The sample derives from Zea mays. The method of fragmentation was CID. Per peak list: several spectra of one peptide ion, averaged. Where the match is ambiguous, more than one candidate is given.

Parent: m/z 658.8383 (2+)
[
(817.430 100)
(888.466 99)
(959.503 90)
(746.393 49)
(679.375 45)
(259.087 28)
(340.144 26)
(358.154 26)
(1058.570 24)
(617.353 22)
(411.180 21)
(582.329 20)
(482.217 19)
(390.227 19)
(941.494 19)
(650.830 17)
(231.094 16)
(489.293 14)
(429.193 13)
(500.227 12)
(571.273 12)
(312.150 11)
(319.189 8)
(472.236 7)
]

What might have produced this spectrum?
EEVAAAEQVAATK, 99%

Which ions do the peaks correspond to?
319.189 → y3
390.227 → y4
489.293 → y5
617.353 → y6
746.393 → y7
817.430 → y8
888.466 → y9
959.503 → y10
1058.570 → y11
259.087 → b2
358.154 → b3
429.193 → b4
500.227 → b5
941.494 → y10-H2O
340.144 → b3-H2O
411.180 → b4-H2O
482.217 → b5-H2O
231.094 → a2
472.236 → a5